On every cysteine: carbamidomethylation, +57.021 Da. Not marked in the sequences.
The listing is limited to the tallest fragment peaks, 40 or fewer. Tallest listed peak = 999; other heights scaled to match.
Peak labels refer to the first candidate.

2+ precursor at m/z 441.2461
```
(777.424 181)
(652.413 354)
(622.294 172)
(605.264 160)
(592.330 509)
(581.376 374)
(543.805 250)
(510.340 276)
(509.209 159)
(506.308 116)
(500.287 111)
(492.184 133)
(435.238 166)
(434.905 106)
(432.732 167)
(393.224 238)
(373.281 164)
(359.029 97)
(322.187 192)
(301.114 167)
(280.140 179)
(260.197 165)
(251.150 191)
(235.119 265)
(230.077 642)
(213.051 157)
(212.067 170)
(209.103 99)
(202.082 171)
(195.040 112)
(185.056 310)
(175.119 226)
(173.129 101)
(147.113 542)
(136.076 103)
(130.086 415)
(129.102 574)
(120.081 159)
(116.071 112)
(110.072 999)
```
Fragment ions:
imm H 110.072
b2 230.077
y1-H2O 129.102
y1 147.113
y1-NH3 130.086
y5 581.376
y6 652.413
y4 510.340
int. AAHL 393.224
int. AHL 322.187
int. HL 251.150
int. AAH 280.140
b6 622.294
a2 202.082
b2-H2O 212.067
b3 301.114
precursor-NH3²⁺ 432.732
y2 260.197
y3 373.281
b6-NH3 605.264
b5 509.209
b2-NH3 213.051
b5-NH3 492.184
int. AH 209.103
Ranked matches:
  DNAAHLIK, 99%
Modifications: none; Monoisotopic mass: 880.4767 Da; Mass error: +1.1 ppm; Bond coverage: 6 of 7; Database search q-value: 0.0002; Source protein: Mrna export factor elf1 (A0A0F7SXJ0); Location: 879-886; Organism: Phaffia rhodozyma; Observed mass: 880.478 Da; Stretches of unproven order: D1-N2

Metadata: Organism(s): Phaffia rhodozyma. Experimental condition: strain: CBS 6938; genotype: wild type; material: cells; time: 12 h culture; extract: K-ε-GG ubiquitin remnant peptide enrichment. The protein sample was treated with trypsin for digestion. Spectra from Q Exactive HF-X, fragmentation method HCD.